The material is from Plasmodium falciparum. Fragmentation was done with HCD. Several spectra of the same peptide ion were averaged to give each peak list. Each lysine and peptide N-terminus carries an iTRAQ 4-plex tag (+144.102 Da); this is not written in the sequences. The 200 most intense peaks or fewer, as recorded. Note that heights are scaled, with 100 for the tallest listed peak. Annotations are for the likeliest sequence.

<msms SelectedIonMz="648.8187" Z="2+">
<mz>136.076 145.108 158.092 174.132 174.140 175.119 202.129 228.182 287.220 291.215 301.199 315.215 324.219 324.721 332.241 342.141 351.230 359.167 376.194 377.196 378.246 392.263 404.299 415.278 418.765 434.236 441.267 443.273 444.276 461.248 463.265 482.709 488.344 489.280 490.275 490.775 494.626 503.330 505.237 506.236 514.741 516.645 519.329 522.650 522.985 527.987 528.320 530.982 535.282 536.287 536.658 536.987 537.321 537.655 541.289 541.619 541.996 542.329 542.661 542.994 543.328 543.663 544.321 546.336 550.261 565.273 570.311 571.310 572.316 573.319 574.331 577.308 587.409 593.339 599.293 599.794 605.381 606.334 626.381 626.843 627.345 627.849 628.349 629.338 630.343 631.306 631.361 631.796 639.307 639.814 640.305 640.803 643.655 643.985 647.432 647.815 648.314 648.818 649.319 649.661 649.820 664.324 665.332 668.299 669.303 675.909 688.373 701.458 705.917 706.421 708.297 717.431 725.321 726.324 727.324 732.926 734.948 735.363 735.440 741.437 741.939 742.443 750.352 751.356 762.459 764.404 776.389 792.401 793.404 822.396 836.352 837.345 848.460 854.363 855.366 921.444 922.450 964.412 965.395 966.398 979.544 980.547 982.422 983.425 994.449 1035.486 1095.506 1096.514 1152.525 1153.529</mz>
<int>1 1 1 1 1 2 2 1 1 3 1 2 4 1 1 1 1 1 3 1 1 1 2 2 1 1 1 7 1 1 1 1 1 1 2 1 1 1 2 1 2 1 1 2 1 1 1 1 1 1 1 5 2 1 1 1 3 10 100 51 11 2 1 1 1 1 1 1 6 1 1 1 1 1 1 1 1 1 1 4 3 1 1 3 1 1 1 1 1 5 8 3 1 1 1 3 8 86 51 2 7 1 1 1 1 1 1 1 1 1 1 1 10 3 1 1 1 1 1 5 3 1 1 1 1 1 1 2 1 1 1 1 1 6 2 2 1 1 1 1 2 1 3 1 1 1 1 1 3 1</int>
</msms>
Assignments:
175.119: y1 +R
376.194: y3 +NS
505.237: y4 +E
668.299: y5 +Y
725.321: y6 +G
854.363: y7 +E
982.422: y8 +Q
1095.506: y9 +L
202.129: b1 +G
315.215: b2 +L
443.273: b3 +Q
572.316: b4 +E
629.338: b5 +G
792.401: b6 +Y
921.444: b7 +E
1035.486: b8 +N
158.092: y1-NH3
359.167: y3-NH3
708.297: y6-NH3
836.352: y7-H2O
837.345: y7-NH3
964.412: y8-H2O
965.395: y8-NH3
482.709: y8-H2O²⁺
287.220: a2
415.278: a3
544.321: a4
764.404: a6
639.814: parent-H2O²⁺
640.305: parent-NH3²⁺
648.818: parent²⁺
136.076: imm Y
145.108: whole tag
377.196: y3 M+1
444.276: b3 M+1
506.236: y4 M+1
573.319: b4 M+1
630.343: b5 M+1
640.803: parent-NH3²⁺ M+1
649.319: parent²⁺ M+1
649.820: parent²⁺ M+2
669.303: y5 M+1
726.324: y6 M+1
727.324: y6 M+2
793.404: b6 M+1
855.366: y7 M+1
922.450: b7 M+1
966.398: y8-NH3 M+1
983.425: y8 M+1
1096.514: y9 M+1
Suggested sequence: GLQEGYENSR - 99%
Molecular formula: C51[13C]3H85N16[15N]O20
Calculated mass: 1295.6228 Da
Explained intensity: 45%